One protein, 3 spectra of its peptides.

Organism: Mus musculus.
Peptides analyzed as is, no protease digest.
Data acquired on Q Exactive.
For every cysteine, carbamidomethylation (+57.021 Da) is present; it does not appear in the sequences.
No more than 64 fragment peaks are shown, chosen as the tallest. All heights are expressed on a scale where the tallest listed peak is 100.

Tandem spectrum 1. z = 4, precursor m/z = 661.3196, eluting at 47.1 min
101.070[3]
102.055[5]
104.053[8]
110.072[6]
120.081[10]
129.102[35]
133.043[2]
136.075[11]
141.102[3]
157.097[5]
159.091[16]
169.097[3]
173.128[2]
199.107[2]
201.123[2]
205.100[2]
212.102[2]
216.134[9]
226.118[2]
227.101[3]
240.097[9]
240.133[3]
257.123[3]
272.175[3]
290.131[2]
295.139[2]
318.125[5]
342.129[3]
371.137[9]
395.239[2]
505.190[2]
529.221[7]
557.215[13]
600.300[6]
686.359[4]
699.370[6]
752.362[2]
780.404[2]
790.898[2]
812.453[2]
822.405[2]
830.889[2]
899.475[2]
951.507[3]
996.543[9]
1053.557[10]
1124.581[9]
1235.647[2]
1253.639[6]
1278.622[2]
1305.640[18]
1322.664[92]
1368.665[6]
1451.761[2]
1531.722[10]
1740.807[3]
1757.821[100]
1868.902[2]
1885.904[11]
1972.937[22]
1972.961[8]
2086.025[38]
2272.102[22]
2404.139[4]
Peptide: [Gln->pyro-Glu]-QQMWISKPEYDEAGPSIVHRKC, probability 0.99
Fragment matches:
1757.821 → y15
2086.025 → y18
2272.102 → y19
159.091 → W immonium
557.215 → b4
1885.904 → y16
136.075 → Y immonium
1053.557 → y9
1531.722 → y13
216.134 → internal-SK
996.543 → y8
371.137 → b3
240.097 → b2
1124.581 → y10
104.053 → M immonium
1972.961 → y17
529.221 → a4
600.300 → y4
110.072 → H immonium
699.370 → y5
1368.665 → y12
1253.639 → y11
318.125 → internal-MW
102.055 → E immonium
227.101 → internal-PE
1740.807 → y15-NH3
101.070 → Q immonium
290.131 → internal-MW-CO
199.107 → internal-PE-CO
201.123 → internal-IS
173.128 → internal-IS-CO
830.889 → y14++
899.475 → y7
1868.902 → y16-NH3
505.190 → internal-PEYD
812.453 → y6
212.102 → a2
133.043 → C(cam) immonium
226.118 → internal-AGP

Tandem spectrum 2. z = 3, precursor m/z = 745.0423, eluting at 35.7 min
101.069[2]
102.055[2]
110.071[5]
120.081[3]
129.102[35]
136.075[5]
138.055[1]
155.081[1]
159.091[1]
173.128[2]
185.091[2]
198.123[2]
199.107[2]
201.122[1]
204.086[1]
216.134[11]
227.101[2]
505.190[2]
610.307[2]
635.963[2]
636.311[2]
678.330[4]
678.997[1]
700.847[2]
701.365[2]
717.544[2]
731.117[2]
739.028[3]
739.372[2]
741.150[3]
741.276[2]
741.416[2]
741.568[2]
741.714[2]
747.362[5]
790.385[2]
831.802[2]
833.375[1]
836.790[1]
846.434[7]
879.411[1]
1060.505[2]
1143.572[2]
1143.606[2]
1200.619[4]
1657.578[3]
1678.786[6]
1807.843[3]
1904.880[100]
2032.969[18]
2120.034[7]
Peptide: ISKPEYDEAGPSIVHRKCF, probability 0.99
Fragment matches:
1904.880 → y16
2032.969 → y17
216.134 → internal-SK
846.434 → y6
1678.786 → y14
136.075 → Y immonium
110.071 → H immonium
747.362 → y5
1200.619 → y10
678.330 → y17+++
120.081 → F immonium
1807.843 → y15
739.028 → parent-H2O+++
505.190 → internal-PEYD
102.055 → E immonium
173.128 → a2
185.091 → internal-PS
1143.606 → y9
227.101 → internal-PE
700.847 → y12++
610.307 → y4
199.107 → internal-PE-CO
198.123 → internal-SK-H2O
1060.505 → y18++
201.122 → b2
155.081 → internal-GP

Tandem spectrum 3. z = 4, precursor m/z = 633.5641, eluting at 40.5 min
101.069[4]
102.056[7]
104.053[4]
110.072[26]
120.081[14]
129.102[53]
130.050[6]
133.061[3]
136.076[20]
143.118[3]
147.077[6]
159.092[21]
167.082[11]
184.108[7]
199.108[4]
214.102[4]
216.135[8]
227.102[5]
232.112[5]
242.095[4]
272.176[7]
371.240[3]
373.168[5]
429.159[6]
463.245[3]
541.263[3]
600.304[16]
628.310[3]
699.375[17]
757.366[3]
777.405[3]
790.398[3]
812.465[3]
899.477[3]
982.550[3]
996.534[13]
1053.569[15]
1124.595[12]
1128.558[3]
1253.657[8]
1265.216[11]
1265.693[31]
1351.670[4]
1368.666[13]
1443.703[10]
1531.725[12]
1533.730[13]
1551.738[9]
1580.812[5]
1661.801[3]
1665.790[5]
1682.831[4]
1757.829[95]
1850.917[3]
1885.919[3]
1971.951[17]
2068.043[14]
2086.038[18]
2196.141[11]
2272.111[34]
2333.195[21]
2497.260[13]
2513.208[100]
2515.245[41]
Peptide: QMWISKPEYDEAGPSIVHRKC, probability 0.90
Fragment matches:
1757.829 → y15
2272.111 → y19
110.072 → H immonium
159.092 → W immonium
136.076 → Y immonium
2086.038 → y18
699.375 → y5
600.304 → y4
1053.569 → y9
2068.043 → y18-H2O
1368.666 → y12
996.534 → y8
1124.595 → y10
1531.725 → y13
1253.657 → y11
216.135 → internal-SK
102.056 → E immonium
429.159 → b3-NH3
232.112 → a2
227.102 → internal-PE
242.095 → b2-H2O
101.069 → a1
199.108 → internal-PE-CO
104.053 → M immonium
899.477 → y7
812.465 → y6
463.245 → y3
541.263 → b4-H2O
757.366 → b6-NH3
1885.919 → y16

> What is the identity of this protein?
Actin, gamma-enteric smooth muscle (Actg2, P63268).

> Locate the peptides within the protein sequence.
QQMWISKPEYDEAGPSIVHRKC (354-375), QMWISKPEYDEAGPSIVHRKC (355-375), ISKPEYDEAGPSIVHRKCF (358-376).

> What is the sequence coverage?
covered=23; length=376 residues; coverage=6%